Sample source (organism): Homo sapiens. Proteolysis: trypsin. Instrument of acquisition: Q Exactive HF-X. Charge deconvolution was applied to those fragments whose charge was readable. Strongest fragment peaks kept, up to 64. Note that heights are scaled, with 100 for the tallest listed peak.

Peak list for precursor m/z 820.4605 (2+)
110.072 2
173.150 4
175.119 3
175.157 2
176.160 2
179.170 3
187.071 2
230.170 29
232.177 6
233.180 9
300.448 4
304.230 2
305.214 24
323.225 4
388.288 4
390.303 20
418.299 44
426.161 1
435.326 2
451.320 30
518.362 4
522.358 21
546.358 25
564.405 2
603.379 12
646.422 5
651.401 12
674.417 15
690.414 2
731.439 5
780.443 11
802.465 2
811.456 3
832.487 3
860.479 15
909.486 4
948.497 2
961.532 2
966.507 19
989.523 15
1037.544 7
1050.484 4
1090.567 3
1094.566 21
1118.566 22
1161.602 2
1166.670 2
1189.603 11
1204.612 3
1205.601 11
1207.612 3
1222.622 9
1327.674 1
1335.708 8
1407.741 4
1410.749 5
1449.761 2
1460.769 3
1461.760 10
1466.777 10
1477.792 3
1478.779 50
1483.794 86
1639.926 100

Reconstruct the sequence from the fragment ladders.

Precursor neutral mass is 1638.906 Da (m/z 820.4605, charge state 2+).

y ladder from the C-terminus, baseline water + proton = 19.018:
y1 451.320: +432.302 = K(+304.21)
y2 522.358: +71.038 = A
y3 651.401: +129.043 = E
y4 780.443: +129.042 = E
y5 909.486: +129.043 = E
y6 966.507: +57.021 = G
y7 1037.544: +71.037 = A
y8 1094.566: +57.022 = G
y9 1222.622: +128.056 = Q
Final y -> MH+: 417.29 = L/I with the terminal +304.21

b-ion series, N-terminus onward, starting at 1.007 (a proton):
b1 418.299: +417.292 = L/I with the terminal +304.21
b2 546.358: +128.059 = Q
b3 603.379: +57.021 = G
b4 674.417: +71.038 = A
b5 731.439: +57.022 = G
b6 860.479: +129.040 = E
b7 989.523: +129.044 = E
b8 1118.566: +129.043 = E
b9 1189.603: +71.037 = A
The whole peptide (MH+ - H2O) lies 432.30 above the last b ion, matching K(+304.21)

The peptide in the match is (+304.21)-LQGAGEEEAK(+304.21), at 1638.907 Da by calculation. Note that the steps do not separate L from I.

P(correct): 0.99
Assigned peaks: {"internal-GE": 187.071, "tag ion": 305.214, "a1": 390.303, "b1": 418.299, "y1": 451.320, "a2": 518.362, "y2": 522.358, "b2": 546.358, "b3": 603.379, "a4": 646.422, "y3": 651.401, "b4": 674.417, "b5": 731.439, "y4": 780.443, "p-H2O 2+": 811.456, "a6": 832.487, "b6": 860.479, "y5": 909.486, "y6-H2O": 948.497, "a7": 961.532, "y6": 966.507, "b7": 989.523, "y7": 1037.544, "a8": 1090.567, "y8": 1094.566, "b8": 1118.566, "a9": 1161.602, "b9": 1189.603, "y9-H2O": 1204.612, "y9-NH3": 1205.601, "y9": 1222.622, "p": 1639.926}